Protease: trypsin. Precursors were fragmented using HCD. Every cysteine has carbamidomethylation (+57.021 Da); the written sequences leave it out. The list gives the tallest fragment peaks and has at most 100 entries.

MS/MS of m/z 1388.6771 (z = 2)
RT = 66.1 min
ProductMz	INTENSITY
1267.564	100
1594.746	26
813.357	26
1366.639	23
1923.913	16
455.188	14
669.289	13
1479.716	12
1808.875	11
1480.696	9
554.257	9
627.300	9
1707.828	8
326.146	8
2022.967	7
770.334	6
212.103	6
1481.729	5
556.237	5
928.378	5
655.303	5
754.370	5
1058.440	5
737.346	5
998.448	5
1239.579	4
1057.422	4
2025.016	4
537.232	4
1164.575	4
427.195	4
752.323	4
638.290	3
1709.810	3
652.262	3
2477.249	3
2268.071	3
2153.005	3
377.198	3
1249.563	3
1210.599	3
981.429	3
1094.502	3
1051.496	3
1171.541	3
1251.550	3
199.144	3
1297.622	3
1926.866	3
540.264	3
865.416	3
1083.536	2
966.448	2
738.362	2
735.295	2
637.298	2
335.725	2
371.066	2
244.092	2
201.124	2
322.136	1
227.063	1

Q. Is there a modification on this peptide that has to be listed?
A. No, nothing to report.

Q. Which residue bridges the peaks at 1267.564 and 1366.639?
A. A difference of 99.075 is observed; it matches valine (V), residue mass 99.068.

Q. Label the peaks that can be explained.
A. 199.144 [b2], 201.124 [int. VT], 212.103 [int. PN], 244.092 [int. NE], 326.146 [int. PNN], 377.198 [y3], 427.195 [int. TPNN], 455.188 [int. PNNE], 540.264 [y4], 554.257 [int. PNNEV], 627.300 [y5], 669.289 [int. PNNEVD], 737.346 [b7-NH3], 754.370 [b7], 813.357 [y7], 928.378 [y8], 1051.496 [b10-H2O], 1057.422 [y9], 1164.575 [b11-H2O], 1249.563 [y11-H2O], 1267.564 [y11], 1297.622 [b12], 1366.639 [y12], 1479.716 [y13], 1594.746 [y14], 1707.828 [y15], 1808.875 [y16], 1923.913 [y17], 2022.967 [y18]

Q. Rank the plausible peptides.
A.
* VVTPNNEVDTIDIVPIEDGESYAMR | very strong

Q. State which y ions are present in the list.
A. y3, y4, y5, y7, y8, y9, y11, y12, y13, y14, y15, y16, y17 and y18.

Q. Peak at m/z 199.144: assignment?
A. The signal at m/z 199.144 corresponds to b2, namely the first 2 residues (VV), charge 1+.

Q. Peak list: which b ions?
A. b2, b7 and b12.

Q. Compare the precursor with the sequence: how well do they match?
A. m/z calculated: 1388.6709. Resulting error: +4.4 ppm.